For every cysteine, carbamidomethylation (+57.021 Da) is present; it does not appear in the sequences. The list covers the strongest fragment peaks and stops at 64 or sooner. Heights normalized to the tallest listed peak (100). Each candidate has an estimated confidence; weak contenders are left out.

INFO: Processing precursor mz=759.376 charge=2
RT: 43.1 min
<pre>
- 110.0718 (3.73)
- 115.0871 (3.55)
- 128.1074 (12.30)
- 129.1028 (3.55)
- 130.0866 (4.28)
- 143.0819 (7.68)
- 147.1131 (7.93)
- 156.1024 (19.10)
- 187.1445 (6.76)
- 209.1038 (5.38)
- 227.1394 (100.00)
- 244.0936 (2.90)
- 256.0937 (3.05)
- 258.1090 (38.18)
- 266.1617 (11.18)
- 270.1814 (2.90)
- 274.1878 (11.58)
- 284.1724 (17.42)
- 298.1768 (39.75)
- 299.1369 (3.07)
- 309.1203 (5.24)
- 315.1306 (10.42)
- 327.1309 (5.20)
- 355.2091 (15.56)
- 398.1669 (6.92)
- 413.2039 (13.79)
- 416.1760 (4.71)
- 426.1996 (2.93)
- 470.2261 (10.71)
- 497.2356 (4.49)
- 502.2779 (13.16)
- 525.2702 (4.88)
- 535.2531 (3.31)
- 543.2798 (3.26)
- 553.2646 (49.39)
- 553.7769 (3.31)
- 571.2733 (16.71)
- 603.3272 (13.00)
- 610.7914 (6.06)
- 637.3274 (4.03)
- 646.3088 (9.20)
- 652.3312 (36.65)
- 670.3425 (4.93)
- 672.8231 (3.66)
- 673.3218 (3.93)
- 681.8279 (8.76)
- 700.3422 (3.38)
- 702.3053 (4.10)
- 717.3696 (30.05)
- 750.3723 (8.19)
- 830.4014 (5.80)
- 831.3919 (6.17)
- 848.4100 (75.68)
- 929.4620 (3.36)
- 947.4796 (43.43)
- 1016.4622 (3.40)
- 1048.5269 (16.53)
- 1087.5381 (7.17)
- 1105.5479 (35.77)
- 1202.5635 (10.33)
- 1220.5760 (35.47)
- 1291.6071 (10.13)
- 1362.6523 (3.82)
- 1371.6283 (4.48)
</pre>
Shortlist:
  (ac)-LAADGTVMNTFAHK (confidence 0.99)
Modifications: acetylation on the N-terminus | Elemental formula: C66H104N18O21S | Theoretical neutral mass: 1516.7344 Da | Bond coverage: 13 of 13 | Species: Homo sapiens | Precursor neutral mass: 1516.737 Da | Residues whose order the peaks leave open: none
Fragment ions: 147.11 is y1+ +K, 284.17 is y2+ +H, 355.21 is y3+ +A, 502.28 is y4+ +F, 603.33 is y5+ +T, 717.37 is y6+ +N, 848.41 is y7+ +M, 947.48 is y8+ +V, 1048.53 is y9+ +T, 1105.55 is y10+ +G, 1220.58 is y11+ +D, 610.79 is y11++, 1291.61 is y12+ +A, 646.31 is y12++, 1362.65 is y13+ +A, 681.83 is y13++, 156.10 is b1+ +(ac)-L, 227.14 is b2+ +A, 298.18 is b3+ +A, 413.20 is b4+ +D, 470.23 is b5+ +G, 571.27 is b6+ +T, 670.34 is b7+ +V, 1371.63 is b13+, 129.10 is y1-H2O+, 130.09 is y1-NH3+, 266.16 is y2-H2O+, 700.34 is y6-NH3+, 830.40 is y7-H2O+, 929.46 is y8-H2O+, 1087.54 is y10-H2O+, 1202.56 is y11-H2O+, 672.82 is y13-H2O++, 673.32 is y13-NH3++, 553.26 is b6-H2O+, 652.33 is b7-H2O+, 128.11 is a1+, 270.18 is a3+, 543.28 is a6+, 750.37 is p-H2O++, 115.09 is int(AA-CO), 143.08 is int(AA), 209.10 is int(AH), 244.09 is int(ADG), 258.11 is int(AAD), 315.13 is int(AADG), 110.07 is imm. H

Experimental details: The sample originates from Homo sapiens. Peptides were generated by digestion with trypsin. Ion dissociation was performed by HCD.